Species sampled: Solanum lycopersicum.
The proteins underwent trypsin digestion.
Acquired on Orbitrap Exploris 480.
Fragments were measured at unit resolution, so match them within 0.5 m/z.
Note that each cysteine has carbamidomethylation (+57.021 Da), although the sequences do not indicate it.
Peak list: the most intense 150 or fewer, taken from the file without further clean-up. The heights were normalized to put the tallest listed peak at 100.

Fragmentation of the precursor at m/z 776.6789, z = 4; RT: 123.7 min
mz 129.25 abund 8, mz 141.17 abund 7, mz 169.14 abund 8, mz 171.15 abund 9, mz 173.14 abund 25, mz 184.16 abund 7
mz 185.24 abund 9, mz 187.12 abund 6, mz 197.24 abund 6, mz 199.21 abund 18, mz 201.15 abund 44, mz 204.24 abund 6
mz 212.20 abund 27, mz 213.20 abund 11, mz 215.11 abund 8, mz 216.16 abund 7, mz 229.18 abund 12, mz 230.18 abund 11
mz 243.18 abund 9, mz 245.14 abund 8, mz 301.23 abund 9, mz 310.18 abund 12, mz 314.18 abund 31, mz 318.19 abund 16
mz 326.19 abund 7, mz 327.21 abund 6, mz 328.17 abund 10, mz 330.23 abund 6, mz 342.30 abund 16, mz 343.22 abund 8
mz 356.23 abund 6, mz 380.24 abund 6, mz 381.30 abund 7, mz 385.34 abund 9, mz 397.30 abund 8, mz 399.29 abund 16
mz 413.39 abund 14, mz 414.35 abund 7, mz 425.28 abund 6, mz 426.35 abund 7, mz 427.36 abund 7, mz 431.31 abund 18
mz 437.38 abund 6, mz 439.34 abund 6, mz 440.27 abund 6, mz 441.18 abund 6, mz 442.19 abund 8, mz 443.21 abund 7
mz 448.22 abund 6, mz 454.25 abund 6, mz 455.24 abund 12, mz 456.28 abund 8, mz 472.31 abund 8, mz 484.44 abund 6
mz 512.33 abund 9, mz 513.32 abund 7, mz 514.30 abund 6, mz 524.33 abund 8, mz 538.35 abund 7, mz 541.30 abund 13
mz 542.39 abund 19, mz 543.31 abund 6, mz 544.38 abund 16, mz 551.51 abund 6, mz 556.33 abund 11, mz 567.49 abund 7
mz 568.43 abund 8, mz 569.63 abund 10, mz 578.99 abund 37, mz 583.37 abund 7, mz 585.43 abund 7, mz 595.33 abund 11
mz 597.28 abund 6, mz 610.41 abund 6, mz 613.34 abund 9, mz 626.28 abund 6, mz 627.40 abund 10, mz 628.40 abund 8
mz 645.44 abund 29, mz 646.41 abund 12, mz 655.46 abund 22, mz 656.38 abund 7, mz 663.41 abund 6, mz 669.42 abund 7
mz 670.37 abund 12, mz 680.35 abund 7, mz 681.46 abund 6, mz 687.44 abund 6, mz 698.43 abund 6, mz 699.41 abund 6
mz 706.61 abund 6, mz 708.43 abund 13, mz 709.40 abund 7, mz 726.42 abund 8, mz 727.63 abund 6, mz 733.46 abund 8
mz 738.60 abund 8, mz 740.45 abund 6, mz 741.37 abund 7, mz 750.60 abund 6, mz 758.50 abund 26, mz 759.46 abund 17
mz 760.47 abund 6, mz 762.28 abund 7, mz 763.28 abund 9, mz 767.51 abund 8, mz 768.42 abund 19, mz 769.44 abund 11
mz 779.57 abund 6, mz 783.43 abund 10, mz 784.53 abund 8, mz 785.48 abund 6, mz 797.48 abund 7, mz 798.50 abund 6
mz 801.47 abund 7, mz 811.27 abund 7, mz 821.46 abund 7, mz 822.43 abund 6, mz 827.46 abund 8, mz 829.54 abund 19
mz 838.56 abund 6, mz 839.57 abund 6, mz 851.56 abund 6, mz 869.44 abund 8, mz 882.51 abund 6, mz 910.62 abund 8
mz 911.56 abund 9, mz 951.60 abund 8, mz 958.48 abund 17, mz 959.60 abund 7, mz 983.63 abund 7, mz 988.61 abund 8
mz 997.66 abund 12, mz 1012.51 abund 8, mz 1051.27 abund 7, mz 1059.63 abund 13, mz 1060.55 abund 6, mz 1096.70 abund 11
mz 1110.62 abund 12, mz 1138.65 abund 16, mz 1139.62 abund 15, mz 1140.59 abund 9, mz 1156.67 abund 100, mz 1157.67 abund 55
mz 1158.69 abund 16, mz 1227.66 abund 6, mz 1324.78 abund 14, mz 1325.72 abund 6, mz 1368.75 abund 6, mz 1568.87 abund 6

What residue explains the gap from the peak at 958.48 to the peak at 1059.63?
The gap equals 101.15 and corresponds to threonine (T), which has a residue mass of 101.05.

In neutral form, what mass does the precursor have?
Mass (neutral) 3102.686 Da, computed as (m/z − 1.00728) × 4.

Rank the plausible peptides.
* AEIVELITQLESKNPNPAPTEALTLLNGK, probability 99%

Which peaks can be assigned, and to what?
a2 173.14, y2-NH3 187.12, b2 201.15, y2 204.24, b3 314.18, y3 318.19, y4 431.31, b5-H2O 524.33, b5 542.39, b5 iso1 543.31, y5 544.38, y11^2 578.99, y6-H2O or a6 627.40, y6 645.44, y6 iso1 646.41, b6 655.46, b6 iso1 656.38, y7 758.50, b7 or y15^2 768.42, y8 829.54, b8-H2O 851.56, b8 869.44, y9 958.48, y9 iso1 959.60, y19-H2O^2 988.61, y19^2 or b9 997.66, y10 1059.63, y10 iso1 1060.55, b10 1110.62, y11 1156.67, y11 iso1 1157.67, y12 1227.66, y13 1324.78, y13 iso1 1325.72, b14 1568.87

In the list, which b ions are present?
b2, b3, b5, b6, b8, b10 and b14.

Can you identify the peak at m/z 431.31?
m/z 431.31 is assigned as y4, that is, the last 4 residues (LNGK), charge 1+.

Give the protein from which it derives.
Plastid lipid associated protein CHRC (ChrC, Q0ZPA3), residues 125 to 153; number of other genes with the same peptide: 1.

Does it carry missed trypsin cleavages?
1 skipped, after K13.